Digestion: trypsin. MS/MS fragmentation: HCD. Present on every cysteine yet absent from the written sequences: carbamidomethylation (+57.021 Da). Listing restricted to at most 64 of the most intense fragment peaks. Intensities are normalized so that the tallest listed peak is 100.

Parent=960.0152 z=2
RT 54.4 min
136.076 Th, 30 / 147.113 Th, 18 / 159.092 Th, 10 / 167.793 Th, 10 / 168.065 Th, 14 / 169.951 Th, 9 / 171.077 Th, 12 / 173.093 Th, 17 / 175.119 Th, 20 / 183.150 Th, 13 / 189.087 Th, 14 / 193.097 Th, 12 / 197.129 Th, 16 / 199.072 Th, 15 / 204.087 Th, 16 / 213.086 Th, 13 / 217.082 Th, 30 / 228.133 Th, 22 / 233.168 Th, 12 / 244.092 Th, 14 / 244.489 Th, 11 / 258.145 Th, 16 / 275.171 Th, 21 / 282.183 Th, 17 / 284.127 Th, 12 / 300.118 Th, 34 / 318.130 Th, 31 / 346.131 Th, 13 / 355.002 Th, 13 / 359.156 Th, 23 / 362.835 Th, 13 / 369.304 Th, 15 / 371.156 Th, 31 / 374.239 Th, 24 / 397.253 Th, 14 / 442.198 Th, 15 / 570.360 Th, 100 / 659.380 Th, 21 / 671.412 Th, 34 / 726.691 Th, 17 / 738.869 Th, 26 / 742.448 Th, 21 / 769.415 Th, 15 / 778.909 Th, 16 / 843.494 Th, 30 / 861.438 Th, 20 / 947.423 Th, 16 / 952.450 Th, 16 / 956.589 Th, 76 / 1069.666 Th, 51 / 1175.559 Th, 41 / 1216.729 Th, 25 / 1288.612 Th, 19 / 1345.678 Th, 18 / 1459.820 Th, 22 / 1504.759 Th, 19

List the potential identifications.
1. SETAADQFIITATPVVQK (0.99)

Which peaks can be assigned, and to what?
147.113 [y1] | 275.171 [y2] | 374.239 [y3] | 570.360 [y5] | 671.412 [y6] | 742.448 [y7] | 843.494 [y8] | 956.589 [y9] | 1069.666 [y10] | 1216.729 [y11] | 1459.820 [y13] | 217.082 [b2] | 318.130 [b3] | 258.145 [y2-17] | 199.072 [b2-18] | 300.118 [b3-18] | 371.156 [b4-18] | 442.198 [b5-18] | 189.087 [a2] | 173.093 [internal TA] | 197.129 [internal PV] | 228.133 [internal VQ] | 244.092 [internal DQ] | 359.156 [internal TAAD]